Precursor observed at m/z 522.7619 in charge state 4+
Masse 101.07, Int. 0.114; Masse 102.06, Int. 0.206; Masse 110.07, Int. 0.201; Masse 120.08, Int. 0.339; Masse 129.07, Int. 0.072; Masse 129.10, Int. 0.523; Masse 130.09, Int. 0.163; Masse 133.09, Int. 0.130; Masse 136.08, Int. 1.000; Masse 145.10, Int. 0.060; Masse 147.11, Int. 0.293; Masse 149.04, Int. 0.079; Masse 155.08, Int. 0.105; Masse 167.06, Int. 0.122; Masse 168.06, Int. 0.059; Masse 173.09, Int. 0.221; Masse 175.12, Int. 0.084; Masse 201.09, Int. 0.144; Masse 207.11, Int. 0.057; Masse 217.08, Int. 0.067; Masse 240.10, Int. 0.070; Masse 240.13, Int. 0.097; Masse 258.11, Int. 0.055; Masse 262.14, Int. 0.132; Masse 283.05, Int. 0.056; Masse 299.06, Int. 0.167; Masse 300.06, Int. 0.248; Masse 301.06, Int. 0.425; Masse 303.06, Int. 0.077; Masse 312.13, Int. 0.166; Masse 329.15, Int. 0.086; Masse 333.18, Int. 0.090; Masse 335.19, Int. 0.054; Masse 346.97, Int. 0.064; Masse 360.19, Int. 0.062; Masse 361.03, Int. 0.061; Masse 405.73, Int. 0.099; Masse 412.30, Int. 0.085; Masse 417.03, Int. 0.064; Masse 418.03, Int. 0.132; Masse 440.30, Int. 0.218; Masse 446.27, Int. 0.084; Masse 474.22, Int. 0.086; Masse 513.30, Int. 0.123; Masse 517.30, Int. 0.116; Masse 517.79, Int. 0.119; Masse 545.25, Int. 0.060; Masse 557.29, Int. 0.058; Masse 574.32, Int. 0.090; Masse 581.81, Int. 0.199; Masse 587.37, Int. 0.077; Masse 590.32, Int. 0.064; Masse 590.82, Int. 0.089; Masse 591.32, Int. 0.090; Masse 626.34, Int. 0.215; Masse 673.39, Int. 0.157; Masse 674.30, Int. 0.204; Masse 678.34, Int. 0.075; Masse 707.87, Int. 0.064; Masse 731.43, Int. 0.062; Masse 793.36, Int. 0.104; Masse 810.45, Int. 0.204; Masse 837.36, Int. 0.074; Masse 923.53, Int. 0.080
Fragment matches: {"147.11": "y1", "262.14": "y2", "333.18": "y3", "574.32": "y5", "673.39": "y6", "810.45": "y7", "405.73": "y7^2", "923.53": "y8", "590.82": "y10^2", "626.34": "y11^2", "707.87": "y12^2", "201.09": "b2", "545.25": "b5", "674.30": "b6", "837.36": "b7", "129.10": "y1-H2O", "130.09": "y1-NH3", "557.29": "y5-NH3", "517.30": "y9-H2O^2", "517.79": "y9-NH3^2", "581.81": "y10-H2O^2", "173.09": "a2", "217.08": "int(SE)", "240.10": "int(EQ-H2O)", "258.11": "int(EQ)", "329.15": "int(AEQ)", "474.22": "int(EKSE)", "101.07": "Q immonium", "102.06": "E immonium", "110.07": "H immonium", "136.08": "Y immonium", "591.32": "y10^2 13C"}
Possible sequences:
1. AEKSEEYAEQLHVQLADK: firm, 99%
Mods: none
Formula: C90H142N24O33
Monoisotopic mass: 2087.0171 Da
Precursor error: +0.7 ppm
Intensity explained: 59%
Protein's organism: Homo sapiens
Residues whose order the peaks leave open: A1-E2, K3-E5, E9-Q10, Q14-L15

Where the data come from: This one is from Homo sapiens. Sample details: material: ejaculated spermatozoa. Proteins were cut into peptides with trypsin. Method used for fragmentation: HCD.